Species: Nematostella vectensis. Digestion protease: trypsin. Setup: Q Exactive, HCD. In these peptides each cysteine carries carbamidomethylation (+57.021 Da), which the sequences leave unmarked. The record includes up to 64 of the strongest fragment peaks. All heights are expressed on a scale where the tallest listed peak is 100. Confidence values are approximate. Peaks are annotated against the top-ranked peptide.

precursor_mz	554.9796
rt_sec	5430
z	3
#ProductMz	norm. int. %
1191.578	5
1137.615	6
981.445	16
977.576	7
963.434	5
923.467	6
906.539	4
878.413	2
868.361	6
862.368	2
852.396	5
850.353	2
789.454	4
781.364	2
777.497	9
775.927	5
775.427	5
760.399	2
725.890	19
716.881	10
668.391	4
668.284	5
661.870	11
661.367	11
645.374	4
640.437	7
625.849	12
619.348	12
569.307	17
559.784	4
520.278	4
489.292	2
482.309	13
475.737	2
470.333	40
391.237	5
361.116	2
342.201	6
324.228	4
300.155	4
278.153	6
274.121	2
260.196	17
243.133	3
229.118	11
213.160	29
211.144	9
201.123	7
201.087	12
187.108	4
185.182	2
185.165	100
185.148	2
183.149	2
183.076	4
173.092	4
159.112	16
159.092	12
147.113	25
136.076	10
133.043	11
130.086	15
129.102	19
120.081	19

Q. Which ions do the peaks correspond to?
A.
- 147.113: y1 +K
- 260.196: y2 +L
- 470.333: y4 +PL
- 640.437: y6 +GI
- 777.497: y7 +H
- 906.539: y8 +E
- 977.576: y9 +A
- 489.292: y9++
- 1137.615: y10 +C
- 569.307: y10++
- 625.849: y11++ +L
- 661.367: y12++ +A
- 725.890: y13++ +E
- 775.427: y14++ +V
- 213.160: b2 +LV
- 342.201: b3 +E
- 129.102: y1-H2O
- 130.086: y1-NH3
- 716.881: y13-H2O++
- 185.165: a2
- 173.092: int. EA-CO
- 183.076: int. EA-H2O
- 183.149: int. IP-CO
- 201.087: int. EA
- 201.123: int. VE-CO
- 211.144: int. IP
- 229.118: int. VE
- 274.121: int. LC
- 300.155: int. VEA
- 324.228: int. IPL
- 361.116: int. CAE
- 133.043: immonium C(cam)
- 661.870: y12++ iso1
- 775.927: y14++ iso1

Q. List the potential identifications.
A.
#1 LVEALCAEHGIPLLK: 99%

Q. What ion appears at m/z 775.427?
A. m/z 775.427 represents y14++, namely the last 14 residues (VEALCAEHGIPLLK), charge 2+.

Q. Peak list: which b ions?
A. b2 and b3.

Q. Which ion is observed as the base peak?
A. The peak at m/z 185.165 comes from a2, that is, the first 2 residues (LV), charge 1+, minus CO.